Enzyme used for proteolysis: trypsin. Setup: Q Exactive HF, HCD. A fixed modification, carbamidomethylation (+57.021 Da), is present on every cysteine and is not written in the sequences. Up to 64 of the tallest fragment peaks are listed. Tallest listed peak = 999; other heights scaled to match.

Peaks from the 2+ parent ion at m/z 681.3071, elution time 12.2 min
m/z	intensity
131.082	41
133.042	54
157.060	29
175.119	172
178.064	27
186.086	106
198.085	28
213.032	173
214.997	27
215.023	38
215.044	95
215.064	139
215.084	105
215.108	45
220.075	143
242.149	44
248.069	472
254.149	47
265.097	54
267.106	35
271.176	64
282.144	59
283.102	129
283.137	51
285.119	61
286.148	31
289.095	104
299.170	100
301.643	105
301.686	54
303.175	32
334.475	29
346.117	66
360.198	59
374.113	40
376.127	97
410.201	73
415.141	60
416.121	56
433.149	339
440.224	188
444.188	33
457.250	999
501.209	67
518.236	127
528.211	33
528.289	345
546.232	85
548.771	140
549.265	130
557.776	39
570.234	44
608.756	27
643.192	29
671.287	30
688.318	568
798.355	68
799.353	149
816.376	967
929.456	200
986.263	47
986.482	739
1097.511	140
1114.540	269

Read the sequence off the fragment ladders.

For the precursor at m/z 681.3071 in charge state 2+, the neutral mass is 1360.600 Da.

Beginning at water plus a proton (19.018), read the y ions from the C-terminus:
y1 175.119: +156.101 = R
y2 303.175: +128.056 = Q
y3 360.198: +57.023 = G
y4 457.250: +97.052 = P
y5 528.289: +71.039 = A
y6 688.318: +160.029 = C(+57.02)
y7 816.376: +128.058 = Q
y8 929.456: +113.080 = L/I
y9 986.482: +57.026 = G
y10 1114.540: +128.058 = Q
The gap from the last y ion to the whole peptide (MH+) is 247.07, which corresponds to a gap that fits C(+57.02) + S (order open)

Beginning at a proton (1.007), read the b ions from the N-terminus:
b2 248.069: +247.062 = a gap that fits C(+57.02) + S (order open)
b3 376.127: +128.058 = Q
b4 433.149: +57.022 = G
b5 546.232: +113.083 = L/I

Putting the steps together: <247.062>QGLQCAPGQR. This is not a full sequence. L stands for leucine or isoleucine, which have the same mass.

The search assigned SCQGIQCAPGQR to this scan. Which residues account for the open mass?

The gap of 247.062 is SC[+57.0215], calculated 247.063.
Peptide mass: 1360.598 Da (calculated).

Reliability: 0.99
Annotated peaks:
133.042 → Imm-C(cam)
175.119 → y1
186.086 → internal-QG
220.075 → a2
242.149 → internal-IQ
248.069 → b2
283.137 → internal-PGQ
286.148 → y2-NH3
289.095 → internal-CQ
299.170 → internal-QGI
303.175 → y2
346.117 → internal-CQG
360.198 → y3
376.127 → b3
415.141 → b4-H2O
416.121 → b4-NH3
433.149 → b4
440.224 → y4-NH3
457.250 → y4
518.236 → a5
528.289 → y5
546.232 → b5
549.265 → y10-NH3^2
557.776 → y10^2
671.287 → y6-NH3
688.318 → y6
799.353 → y7-NH3
816.376 → y7
929.456 → y8
986.482 → y9
1097.511 → y10-NH3
1114.540 → y10